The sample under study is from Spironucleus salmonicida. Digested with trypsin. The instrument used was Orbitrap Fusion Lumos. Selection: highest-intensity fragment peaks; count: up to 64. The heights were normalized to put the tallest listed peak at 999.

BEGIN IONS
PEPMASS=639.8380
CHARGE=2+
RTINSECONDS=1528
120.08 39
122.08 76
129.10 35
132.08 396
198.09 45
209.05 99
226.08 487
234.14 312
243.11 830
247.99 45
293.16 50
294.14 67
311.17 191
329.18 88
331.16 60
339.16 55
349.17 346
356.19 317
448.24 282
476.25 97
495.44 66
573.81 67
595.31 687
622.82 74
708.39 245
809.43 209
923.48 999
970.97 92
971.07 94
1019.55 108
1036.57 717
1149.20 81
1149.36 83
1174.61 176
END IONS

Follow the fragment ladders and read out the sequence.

Charge 2+ and m/z 639.8380 put the neutral mass of the precursor at 1277.661 Da.

In the y series, reading runs from the C-terminus and begins at water plus a proton (19.018):
y2 234.14: +215.12 = possibly K + S
y3 349.17: +115.03 = D
y4 448.24: +99.07 = V
y5 595.31: +147.07 = F
y6 708.39: +113.08 = L/I
y7 809.43: +101.04 = T
y8 923.48: +114.05 = N
y9 1036.57: +113.09 = L/I
Taking the last y ion from MH+ leaves 242.10 = possibly N + Q

b series, N-terminal residue first, counted from a proton (1.007):
b2 243.11: +242.10 = possibly N + Q
b3 356.19: +113.08 = L/I

The steps fix [242.10 Da]LNTLFVD[215.12 Da], where a mass stands for residues that they leave open. L stands for leucine or isoleucine, which have the same mass.

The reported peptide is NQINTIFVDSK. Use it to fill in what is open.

NQ accounts for the 242.10 gap (calc. 242.102).
SK accounts for the 215.12 gap (calc. 215.127).
The peptide's calculated mass is 1277.662 Da.

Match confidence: 99%
Assigned peaks:
234.14 → y2
349.17 → y3
448.24 → y4
595.31 → y5
708.39 → y6
809.43 → y7
923.48 → y8
1036.57 → y9
243.11 → b2
356.19 → b3
129.10 → y1-H2O
331.16 → y3-H2O
573.81 → y10-H2O++
226.08 → b2-NH3
339.16 → b3-NH3
311.17 → internal INT-H2O
329.18 → internal INT
476.25 → internal NTIF
120.08 → imm(F)